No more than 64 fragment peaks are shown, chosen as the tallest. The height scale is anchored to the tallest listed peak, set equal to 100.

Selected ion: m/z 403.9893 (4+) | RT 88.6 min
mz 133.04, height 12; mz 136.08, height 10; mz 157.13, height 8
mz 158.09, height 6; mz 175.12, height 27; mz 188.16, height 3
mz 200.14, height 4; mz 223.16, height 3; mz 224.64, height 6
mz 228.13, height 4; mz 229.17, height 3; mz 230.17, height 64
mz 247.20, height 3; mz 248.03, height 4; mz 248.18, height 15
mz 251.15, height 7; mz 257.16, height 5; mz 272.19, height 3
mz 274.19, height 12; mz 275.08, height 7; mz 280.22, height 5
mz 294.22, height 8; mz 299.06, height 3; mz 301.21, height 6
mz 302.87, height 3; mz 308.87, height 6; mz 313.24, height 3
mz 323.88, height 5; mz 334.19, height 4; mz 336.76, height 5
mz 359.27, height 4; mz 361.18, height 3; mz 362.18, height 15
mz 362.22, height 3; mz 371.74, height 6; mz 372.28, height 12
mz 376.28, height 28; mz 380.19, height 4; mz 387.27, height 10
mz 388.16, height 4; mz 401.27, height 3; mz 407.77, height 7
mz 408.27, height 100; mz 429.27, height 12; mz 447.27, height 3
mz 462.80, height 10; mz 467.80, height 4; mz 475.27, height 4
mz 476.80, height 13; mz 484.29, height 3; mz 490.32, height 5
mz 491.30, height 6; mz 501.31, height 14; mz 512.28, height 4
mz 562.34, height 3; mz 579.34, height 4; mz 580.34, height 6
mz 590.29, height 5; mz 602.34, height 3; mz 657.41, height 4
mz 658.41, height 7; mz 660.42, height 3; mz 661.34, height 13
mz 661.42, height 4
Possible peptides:
1. (+229.16)-K(+229.16)LDHC(+57.02)NIVR (prob. 0.99)
Elemental formula: C64[13C]8H123N19[15N]2O18S; Explained intensity: 51%; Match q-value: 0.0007; Measured neutral mass: 1611.928 Da
Peak labels: b3(2+) 408.27, whole tag 230.17, y1 175.12, y4 501.31, y5 661.34, b4(2+) 476.80, y2 274.19, Imm-C(cam) 133.04, y3 387.27, b1(2+) 294.22, y1-NH3 158.09, y2-NH3 257.16, b4-H2O(2+) 467.80, int C(+57.02)NI 388.16, y4-NH3 484.29

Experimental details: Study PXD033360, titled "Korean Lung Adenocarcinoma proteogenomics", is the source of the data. The sample originates from Homo sapiens. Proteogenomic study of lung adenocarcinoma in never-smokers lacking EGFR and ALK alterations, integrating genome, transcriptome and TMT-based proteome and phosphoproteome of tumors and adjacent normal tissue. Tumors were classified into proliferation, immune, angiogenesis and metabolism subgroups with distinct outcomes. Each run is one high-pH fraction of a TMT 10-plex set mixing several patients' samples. Proteolytic enzyme: trypsin. Instrument: Q Exactive (fragmentation by HCD).